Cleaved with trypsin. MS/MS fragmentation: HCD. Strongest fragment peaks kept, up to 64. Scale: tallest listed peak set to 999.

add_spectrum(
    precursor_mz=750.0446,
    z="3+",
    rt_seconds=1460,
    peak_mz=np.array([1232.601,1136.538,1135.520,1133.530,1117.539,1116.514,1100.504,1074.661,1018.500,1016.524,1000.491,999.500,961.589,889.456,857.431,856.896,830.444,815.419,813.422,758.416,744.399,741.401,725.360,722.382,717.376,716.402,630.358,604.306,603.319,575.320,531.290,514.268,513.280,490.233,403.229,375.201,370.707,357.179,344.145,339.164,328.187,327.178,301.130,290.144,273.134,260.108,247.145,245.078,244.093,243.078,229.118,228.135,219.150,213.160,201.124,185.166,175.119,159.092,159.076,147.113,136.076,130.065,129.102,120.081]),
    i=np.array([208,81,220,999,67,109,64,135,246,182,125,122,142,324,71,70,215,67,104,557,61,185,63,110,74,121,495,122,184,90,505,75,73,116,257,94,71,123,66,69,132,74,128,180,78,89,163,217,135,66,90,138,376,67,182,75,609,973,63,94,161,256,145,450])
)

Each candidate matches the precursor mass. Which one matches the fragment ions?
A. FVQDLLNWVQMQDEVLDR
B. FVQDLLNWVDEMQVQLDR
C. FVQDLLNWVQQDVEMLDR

B, sequence FVQDLLNWVDEMQVQLDR.

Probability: 99%
Explained peaks: 120.081 is F immonium, 159.092 is W immonium, 175.119 is y1, 201.124 is int(DL-CO), 219.150 is a2, 228.135 is int(VQ), 229.118 is int(DL), 244.093 is int(QD), 245.078 is int(DE), 247.145 is b2, 260.108 is int(MQ), 273.134 is int(NW-CO), 290.144 is y2, 301.130 is int(NW), 344.145 is int(VDE), 357.179 is int(QDL), 370.707 is y6-H2O++, 375.201 is b3, 403.229 is y3, 490.233 is b4, 513.280 is y4-H2O, 514.268 is y4-NH3, 531.290 is y4, 575.320 is a5, 603.319 is b5, 630.358 is y5, 716.402 is b6, 741.401 is y6-NH3, 758.416 is y6, 813.422 is b7-NH3, 830.444 is b7, 889.456 is y7, 999.500 is b8-NH3, 1000.491 is y8-H2O, 1016.524 is b8, 1018.500 is y8, 1116.514 is y9-NH3, 1133.530 is y9, 1232.601 is y10